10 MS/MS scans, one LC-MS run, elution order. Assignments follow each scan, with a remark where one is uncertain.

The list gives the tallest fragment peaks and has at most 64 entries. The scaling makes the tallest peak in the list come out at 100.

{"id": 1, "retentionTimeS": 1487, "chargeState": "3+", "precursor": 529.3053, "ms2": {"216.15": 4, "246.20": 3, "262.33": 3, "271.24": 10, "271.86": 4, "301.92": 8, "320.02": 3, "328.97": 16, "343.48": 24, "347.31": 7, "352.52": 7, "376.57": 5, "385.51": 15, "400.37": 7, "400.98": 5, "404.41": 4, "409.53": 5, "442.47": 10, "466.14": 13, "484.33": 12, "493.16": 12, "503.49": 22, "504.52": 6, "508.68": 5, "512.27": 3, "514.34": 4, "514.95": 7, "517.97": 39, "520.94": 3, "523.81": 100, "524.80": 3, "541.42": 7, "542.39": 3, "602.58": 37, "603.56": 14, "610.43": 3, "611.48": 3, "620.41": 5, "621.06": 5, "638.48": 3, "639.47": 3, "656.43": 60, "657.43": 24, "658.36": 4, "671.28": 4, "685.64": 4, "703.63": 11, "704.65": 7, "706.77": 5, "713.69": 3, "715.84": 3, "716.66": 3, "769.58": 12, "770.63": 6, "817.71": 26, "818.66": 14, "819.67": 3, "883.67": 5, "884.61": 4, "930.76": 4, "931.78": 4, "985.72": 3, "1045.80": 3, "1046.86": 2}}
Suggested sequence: [TMTpro]-VVVTNLN[Deamidated]GHTAR (very strong)
Calculated mass: 1584.8908 Da
Error: +2.0 ppm
Matched intensity: 54%
Bonds covered: 10 of 11
Precursor neutral mass: 1584.894 Da
Explained peaks: 246.20 y2 +AR | 347.31 y3 +T | 484.33 y4 +H | 541.42 y5 +G | 271.24 y5^2 | 656.43 y6 +N[Deamidated] | 328.97 y6^2 | 769.58 y7 +L | 385.51 y7^2 | 883.67 y8 +N | 442.47 y8^2 | 493.16 y9^2 +T | 404.41 b1 +[TMTpro]-V | 503.49 b2 +V | 602.58 b3 +V | 703.63 b4 +T | 817.71 b5 +N | 930.76 b6 +L | 466.14 b6^2 | 1045.80 b7 +N[Deamidated] | 685.64 b4-H2O | 504.52 b2 iso1 | 603.56 b3 iso1 | 657.43 y6 iso1 | 770.63 y7 iso1 | 818.66 b5 iso1 | 1046.86 b7 iso1

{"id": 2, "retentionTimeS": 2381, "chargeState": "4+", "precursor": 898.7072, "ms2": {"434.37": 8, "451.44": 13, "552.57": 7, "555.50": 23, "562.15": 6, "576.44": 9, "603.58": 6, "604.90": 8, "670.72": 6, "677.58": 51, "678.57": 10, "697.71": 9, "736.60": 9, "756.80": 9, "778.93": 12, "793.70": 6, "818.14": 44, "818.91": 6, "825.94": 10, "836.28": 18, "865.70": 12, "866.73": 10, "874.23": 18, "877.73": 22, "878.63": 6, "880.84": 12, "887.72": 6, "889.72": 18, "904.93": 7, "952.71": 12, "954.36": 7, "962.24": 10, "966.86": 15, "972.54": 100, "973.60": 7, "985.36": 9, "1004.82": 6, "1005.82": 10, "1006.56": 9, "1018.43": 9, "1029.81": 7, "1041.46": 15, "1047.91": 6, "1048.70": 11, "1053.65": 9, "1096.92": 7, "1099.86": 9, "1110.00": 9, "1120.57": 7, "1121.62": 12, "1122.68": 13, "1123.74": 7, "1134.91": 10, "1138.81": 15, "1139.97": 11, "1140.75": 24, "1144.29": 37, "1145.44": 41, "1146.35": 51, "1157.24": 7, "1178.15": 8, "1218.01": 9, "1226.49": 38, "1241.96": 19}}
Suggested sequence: [TMTpro]-EAAC[Carbamidomethyl]ESSTPSWASDHN[Deamidated]YNAVK[TMTpro]PEK[TMTpro] (moderate); alternatively [TMTpro]-EAAC[Carbamidomethyl]ESSTPSWASDHNYNAVK[TMTpro]PEK[TMTpro] at M+1 (very weak)
Either deamidation, or the instrument picked a heavier isotope.
Precursor neutral mass: 3590.800 Da
Explained peaks (first sequence): 451.44 y1 +K[TMTpro] | 677.58 y3 +PE | 1110.00 y4 +K[TMTpro] | 697.71 y7^2 +NAV | 1134.91 y14^2 | 1226.49 y16^2 +PS | 434.37 b1 +[TMTpro]-E | 576.44 b3 +AA | 736.60 b4 +C[Carbamidomethyl] | 865.70 b5 +E | 952.71 b6 +S | 1140.75 b8 +ST | 1157.24 b18^2 | 1122.68 b8-H2O | 678.57 y3 iso1 | 1123.74 b8-H2O iso1

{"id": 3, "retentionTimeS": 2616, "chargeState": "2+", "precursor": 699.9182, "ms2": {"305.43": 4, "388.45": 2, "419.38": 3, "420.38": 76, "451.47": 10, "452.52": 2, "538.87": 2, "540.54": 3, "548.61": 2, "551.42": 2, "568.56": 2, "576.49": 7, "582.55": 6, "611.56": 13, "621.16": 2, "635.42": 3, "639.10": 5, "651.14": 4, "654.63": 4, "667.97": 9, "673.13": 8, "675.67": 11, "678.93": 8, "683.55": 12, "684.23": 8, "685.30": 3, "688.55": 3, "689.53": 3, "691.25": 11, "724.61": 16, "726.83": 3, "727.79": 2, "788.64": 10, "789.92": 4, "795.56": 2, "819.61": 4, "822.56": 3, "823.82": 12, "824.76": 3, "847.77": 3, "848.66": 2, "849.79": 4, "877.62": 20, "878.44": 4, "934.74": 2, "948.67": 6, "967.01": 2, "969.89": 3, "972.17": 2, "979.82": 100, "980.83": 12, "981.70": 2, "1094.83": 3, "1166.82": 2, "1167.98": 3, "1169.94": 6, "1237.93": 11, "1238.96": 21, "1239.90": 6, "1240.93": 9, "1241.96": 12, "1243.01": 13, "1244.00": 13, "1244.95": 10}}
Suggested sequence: [TMTpro]-N[Deamidated]GVVLC[Carbamidomethyl]K[TMTpro] (strong)
Calculated mass: 1397.8198 Da
Error: +1.5 ppm
Matched intensity: 52%
Bonds covered: 5 of 6
Precursor neutral mass: 1397.822 Da
Explained peaks: 451.47 y1 +K[TMTpro] | 611.56 y2 +C[Carbamidomethyl] | 724.61 y3 +L | 823.82 y4 +V | 979.82 y6 +GV | 420.38 b1 +[TMTpro]-N[Deamidated] | 576.49 b3 +GV | 675.67 b4 +V | 788.64 b5 +L | 948.67 b6 +C[Carbamidomethyl] | 548.61 a3 | 691.25 parent-H2O^2 | 452.52 y1 iso1 | 824.76 y4 iso1 | 980.83 y6 iso1

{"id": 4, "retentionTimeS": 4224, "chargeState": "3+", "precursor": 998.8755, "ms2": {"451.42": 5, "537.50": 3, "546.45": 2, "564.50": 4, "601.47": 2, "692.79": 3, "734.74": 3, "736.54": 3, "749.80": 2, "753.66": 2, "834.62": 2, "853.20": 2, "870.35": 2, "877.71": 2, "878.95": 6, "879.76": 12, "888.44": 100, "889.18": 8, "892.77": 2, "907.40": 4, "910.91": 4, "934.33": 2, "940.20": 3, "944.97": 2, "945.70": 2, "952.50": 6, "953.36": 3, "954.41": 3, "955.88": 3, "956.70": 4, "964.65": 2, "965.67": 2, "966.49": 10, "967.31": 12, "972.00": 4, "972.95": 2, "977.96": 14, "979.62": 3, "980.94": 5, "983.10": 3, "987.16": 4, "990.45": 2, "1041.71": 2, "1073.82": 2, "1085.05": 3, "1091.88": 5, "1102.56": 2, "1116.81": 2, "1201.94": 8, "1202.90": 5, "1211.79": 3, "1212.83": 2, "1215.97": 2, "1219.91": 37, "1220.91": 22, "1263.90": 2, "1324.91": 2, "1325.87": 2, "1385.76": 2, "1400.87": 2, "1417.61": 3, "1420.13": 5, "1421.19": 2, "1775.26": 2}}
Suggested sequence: [TMTpro]-AVTEDGLTQPPNGNQTSSGTGILK[TMTpro] at M+1 (moderate); alternatively [TMTpro]-AVTEDGLTQPPN[Deamidated]GNQTSSGTGILK[TMTpro] (very weak)
Either deamidation, or the instrument picked a heavier isotope.
Precursor neutral mass: 2993.605 Da (M+1 peak)
Explained peaks (first sequence): 451.42 y1 +K[TMTpro] | 564.50 y2 +L | 734.74 y4 +GI | 892.77 y6 +GT | 979.62 y7 +S | 888.44 y15^2 | 952.50 y16^2 +Q | 1091.88 b8 | 1219.91 b9 +Q | 1215.97 b22^2 | 1220.91 b9 iso1

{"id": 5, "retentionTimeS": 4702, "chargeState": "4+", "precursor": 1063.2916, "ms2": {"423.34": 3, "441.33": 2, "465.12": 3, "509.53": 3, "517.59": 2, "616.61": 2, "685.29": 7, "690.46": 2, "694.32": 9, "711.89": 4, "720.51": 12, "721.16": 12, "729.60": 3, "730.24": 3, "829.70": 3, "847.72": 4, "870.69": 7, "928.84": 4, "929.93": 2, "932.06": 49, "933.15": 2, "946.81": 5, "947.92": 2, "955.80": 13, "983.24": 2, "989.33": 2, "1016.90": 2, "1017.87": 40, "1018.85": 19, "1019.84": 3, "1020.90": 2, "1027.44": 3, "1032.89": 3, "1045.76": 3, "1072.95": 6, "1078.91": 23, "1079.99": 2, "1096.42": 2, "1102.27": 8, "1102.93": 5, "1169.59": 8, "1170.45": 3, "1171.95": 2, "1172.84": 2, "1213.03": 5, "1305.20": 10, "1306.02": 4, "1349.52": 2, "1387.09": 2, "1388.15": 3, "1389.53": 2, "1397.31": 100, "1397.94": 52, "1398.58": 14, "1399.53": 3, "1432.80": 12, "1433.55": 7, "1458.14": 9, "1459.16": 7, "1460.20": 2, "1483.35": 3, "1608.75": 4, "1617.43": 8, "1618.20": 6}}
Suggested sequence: [TMTpro]-IVVGSSVAPGNTAPSPSSPTSPTSDATTSLEMNN[Deamidated]PHAIPR (very weak); alternatively [TMTpro]-IVVGSSVAPGNTAPSPSSPTSPTSDATTSLEMN[Deamidated]NPHAIPR (very weak); alternatively [TMTpro]-IVVGSSVAPGNTAPSPSSPTSPTSDATTSLEMNNPHAIPR at M+1 (very weak)
Precursor neutral mass: 4249.137 Da
Explained peaks (first sequence): 1169.59 y22^2 | 1305.20 y25^2 +PSS | 1397.31 y27^2 +PS | 932.06 y27^3 | 1432.80 y28^2 +A | 955.80 y28^3 | 1483.35 y29^2 +T | 1617.43 y32^2 +PGN | 1078.91 y32^3 | 517.59 b2 +[TMTpro]-IV | 616.61 b3 +V | 847.72 b6 +GSS | 946.81 b7 +V | 1017.87 b8 +A | 1171.95 b10 +PG | 1387.09 b12 +NT | 694.32 b12^2 | 1458.14 b13 +A | 829.70 b6-H2O | 928.84 b7-H2O | 929.93 b7-H2O iso1 | 947.92 b7 iso1 | 1018.85 b8 iso1 | 1459.16 b13 iso1

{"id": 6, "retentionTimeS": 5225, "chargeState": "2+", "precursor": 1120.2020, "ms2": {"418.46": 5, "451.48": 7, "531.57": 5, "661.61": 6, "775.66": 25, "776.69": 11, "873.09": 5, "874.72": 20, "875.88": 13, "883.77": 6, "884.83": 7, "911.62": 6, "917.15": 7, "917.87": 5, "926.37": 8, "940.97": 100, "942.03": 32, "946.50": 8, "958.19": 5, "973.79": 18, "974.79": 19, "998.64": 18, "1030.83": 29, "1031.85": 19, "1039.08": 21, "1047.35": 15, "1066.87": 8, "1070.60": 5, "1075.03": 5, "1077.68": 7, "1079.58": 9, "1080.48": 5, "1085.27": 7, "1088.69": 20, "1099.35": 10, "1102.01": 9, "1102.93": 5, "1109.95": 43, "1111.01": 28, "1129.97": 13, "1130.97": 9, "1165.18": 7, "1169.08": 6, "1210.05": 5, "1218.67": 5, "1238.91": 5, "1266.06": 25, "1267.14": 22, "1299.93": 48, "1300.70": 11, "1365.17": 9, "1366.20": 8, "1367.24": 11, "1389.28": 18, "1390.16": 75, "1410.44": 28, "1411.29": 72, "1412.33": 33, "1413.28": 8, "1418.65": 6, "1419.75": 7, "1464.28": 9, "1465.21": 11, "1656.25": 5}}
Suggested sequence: [TMTpro]-ILEDVVGVPEK[TMTpro]K[TMTpro] at M+1 (very strong)
Calculated mass: 2237.3817 Da
Matched intensity: 29%
Bonds covered: 9 of 11
Precursor neutral mass: 2238.389 Da (M+1 peak)
Explained peaks: 451.48 y1 +K[TMTpro] | 883.77 y2 +K[TMTpro] | 1109.95 y4 +PE | 1266.06 y6 +GV | 1365.17 y7 +V | 1464.28 y8 +V | 418.46 b1 +[TMTpro]-I | 531.57 b2 +L | 775.66 b4 +ED | 874.72 b5 +V | 973.79 b6 +V | 1030.83 b7 +G | 1129.97 b8 +V | 776.69 b4 iso1 | 875.88 b5 iso1 | 1031.85 b7 iso1 | 1130.97 b8 iso1 | 1267.14 y6 iso1 | 1366.20 y7 iso1

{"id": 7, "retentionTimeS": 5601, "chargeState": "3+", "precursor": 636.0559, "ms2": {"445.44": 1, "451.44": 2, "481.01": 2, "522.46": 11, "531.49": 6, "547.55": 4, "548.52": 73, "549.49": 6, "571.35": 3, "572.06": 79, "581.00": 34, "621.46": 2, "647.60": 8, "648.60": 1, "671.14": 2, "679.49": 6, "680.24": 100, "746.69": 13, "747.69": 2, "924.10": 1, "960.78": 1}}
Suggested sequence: [TMTpro]-DVQEIATVVVPK[TMTpro] (strong)
Calculated mass: 1905.1432 Da
Error: +1.4 ppm
Matched intensity: 92%
Bonds covered: 4 of 11
Precursor neutral mass: 1905.146 Da
Explained peaks: 451.44 y1 +K[TMTpro] | 548.52 y2 +P | 647.60 y3 +V | 746.69 y4 +V | 581.00 b8^2 | 680.24 b10^2 +VV | 522.46 b7-H2O^2 | 572.06 b8-H2O^2 | 549.49 y2 iso1 | 648.60 y3 iso1 | 747.69 y4 iso1

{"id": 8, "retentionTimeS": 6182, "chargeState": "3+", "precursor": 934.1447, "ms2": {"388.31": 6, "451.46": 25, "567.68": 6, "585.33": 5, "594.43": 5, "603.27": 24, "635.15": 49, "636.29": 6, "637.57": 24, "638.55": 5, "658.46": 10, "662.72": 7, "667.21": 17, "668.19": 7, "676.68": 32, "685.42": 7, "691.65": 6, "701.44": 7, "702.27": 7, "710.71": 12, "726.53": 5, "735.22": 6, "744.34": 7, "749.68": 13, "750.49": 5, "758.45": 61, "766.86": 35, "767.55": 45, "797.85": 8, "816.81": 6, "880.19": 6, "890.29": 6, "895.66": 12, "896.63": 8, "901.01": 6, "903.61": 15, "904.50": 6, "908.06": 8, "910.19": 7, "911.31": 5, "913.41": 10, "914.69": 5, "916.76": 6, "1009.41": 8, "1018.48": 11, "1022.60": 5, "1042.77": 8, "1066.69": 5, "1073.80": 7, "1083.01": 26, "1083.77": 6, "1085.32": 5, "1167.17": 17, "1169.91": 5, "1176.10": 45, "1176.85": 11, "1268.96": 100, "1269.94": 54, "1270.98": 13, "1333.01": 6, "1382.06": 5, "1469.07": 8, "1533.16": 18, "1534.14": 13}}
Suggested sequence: NK[TMTpro]QEM[Oxidation]AFYSLPEFEEWK[TMTpro] (very strong)
Calculated mass: 2799.4075 Da
Error: +1.7 ppm
Matched intensity: 55%
Bonds covered: 10 of 16
Precursor neutral mass: 2799.412 Da
Explained peaks: 451.46 y1 +K[TMTpro] | 637.57 y2 +W | 895.66 y4 +EE | 1042.77 y5 +F | 1268.96 y7 +PE | 635.15 y7^2 | 1382.06 y8 +L | 691.65 y8^2 | 1469.07 y9 +S | 735.22 y9^2 | 816.81 y10^2 +Y | 890.29 y11^2 +F | 1022.60 b6 | 1169.91 b7 +F | 1333.01 b8 +Y | 667.21 b8^2 | 710.71 b9^2 +S | 1533.16 b10 +L | 880.19 b12^2 +PE | 1018.48 b14^2 +FE | 1083.01 b15^2 +E | 749.68 y3-NH3 | 916.76 y12-H2O^2 | 1009.41 b14-H2O^2 | 1073.80 b15-H2O^2 | 766.86 y3 or b10^2 | 638.55 y2 iso1 | 750.49 y3-NH3 iso1 | 896.63 y4 iso1 | 1269.94 y7 iso1 | 1534.14 b10 iso1

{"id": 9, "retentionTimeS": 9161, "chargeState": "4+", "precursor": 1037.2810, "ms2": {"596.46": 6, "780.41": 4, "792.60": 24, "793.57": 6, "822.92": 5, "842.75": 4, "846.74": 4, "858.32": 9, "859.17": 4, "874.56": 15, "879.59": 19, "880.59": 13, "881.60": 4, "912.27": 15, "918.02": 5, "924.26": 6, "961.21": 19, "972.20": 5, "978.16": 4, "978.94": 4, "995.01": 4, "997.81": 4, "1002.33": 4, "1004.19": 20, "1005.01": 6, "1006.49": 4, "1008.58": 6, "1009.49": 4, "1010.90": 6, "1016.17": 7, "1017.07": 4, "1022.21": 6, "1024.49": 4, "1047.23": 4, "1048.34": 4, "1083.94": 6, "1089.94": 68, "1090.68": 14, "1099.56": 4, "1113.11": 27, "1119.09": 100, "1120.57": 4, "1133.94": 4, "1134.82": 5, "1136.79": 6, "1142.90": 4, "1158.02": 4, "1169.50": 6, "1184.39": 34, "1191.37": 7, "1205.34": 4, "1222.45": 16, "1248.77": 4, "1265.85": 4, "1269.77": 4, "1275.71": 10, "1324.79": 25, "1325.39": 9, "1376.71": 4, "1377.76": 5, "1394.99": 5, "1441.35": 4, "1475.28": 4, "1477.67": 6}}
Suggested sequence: [TMTpro]-RFPETVVQHGVGLGEALLEAETIEEQESPVNC[Carbamidomethyl]FR at M+1 (strong); alternatively [TMTpro]-RFPETVVQ[Deamidated]HGVGLGEALLEAETIEEQESPVNC[Carbamidomethyl]FR (very weak)
Either deamidation, or the instrument picked a heavier isotope.
Calculated mass: 4144.0860 Da
Matched intensity: 46%
Bonds covered: 12 of 33
Precursor neutral mass: 4145.095 Da (M+1 peak)
Explained peaks (first sequence): 596.46 y4 | 792.60 y6 +PV | 879.59 y7 +S | 1008.58 y8 +E | 1136.79 y9 +Q | 1265.85 y10 +E | 1133.94 b7 | 1048.34 b17^2 | 1169.50 b19^2 +LE | 961.21 b24^3 | 1004.19 b25^3 +E | 1089.94 b27^3 +QE | 1184.39 b30^3 +SPV | 1222.45 b31^3 +N | 1275.71 b32^3 +C[Carbamidomethyl] | 1324.79 b33^3 +F | 1377.76 y11-NH3 | 793.57 y6 iso1 | 880.59 y7 iso1 | 1009.49 y8 iso1

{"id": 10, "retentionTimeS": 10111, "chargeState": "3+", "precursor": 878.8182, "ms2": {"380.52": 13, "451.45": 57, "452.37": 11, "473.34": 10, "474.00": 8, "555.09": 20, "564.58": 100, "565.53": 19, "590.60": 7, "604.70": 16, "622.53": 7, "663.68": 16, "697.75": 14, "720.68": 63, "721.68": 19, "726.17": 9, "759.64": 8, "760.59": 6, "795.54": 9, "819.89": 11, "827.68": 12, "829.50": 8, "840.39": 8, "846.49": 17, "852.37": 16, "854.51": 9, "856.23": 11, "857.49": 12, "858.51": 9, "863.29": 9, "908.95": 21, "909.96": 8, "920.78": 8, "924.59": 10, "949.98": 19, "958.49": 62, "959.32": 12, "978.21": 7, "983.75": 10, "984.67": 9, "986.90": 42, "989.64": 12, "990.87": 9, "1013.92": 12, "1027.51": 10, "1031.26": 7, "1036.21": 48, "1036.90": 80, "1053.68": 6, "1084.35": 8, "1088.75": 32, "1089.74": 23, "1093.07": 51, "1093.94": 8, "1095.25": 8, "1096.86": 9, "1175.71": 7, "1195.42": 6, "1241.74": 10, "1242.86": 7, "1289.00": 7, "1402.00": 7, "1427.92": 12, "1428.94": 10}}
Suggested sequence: NFNAAQDLDVSLLEGDLVGVIK[TMTpro] (strong)
Calculated mass: 2633.4237 Da
Error: +3.4 ppm
Matched intensity: 43%
Bonds covered: 9 of 21
Precursor neutral mass: 2633.433 Da
Explained peaks: 451.45 y1 +K[TMTpro] | 564.58 y2 +I | 663.68 y3 +V | 720.68 y4 +G | 989.64 b9 | 1088.75 b10 +V | 1175.71 b11 +S | 1402.00 b13 +LL | 852.37 b16^2 +EGD | 986.90 b19^2 +LVG | 1036.21 b20^2 +V | 857.49 b8-NH3 | 452.37 y1 iso1 | 565.53 y2 iso1 | 721.68 y4 iso1 | 1089.74 b10 iso1

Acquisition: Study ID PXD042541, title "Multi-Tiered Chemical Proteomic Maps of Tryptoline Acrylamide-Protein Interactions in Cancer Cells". The sample was sourced from Homo sapiens. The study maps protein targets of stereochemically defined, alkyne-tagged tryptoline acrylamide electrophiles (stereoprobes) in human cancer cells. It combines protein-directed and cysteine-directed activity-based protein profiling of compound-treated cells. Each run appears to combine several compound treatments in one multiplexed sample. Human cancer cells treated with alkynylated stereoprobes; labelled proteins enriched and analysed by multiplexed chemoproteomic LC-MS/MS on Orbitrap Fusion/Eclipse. Sample details: strain: Ramos; material: cells. Proteins were digested with trypsin. Fragmentation mode: CID. Low-resolution MS/MS; allow 0.5 m/z on fragment masses.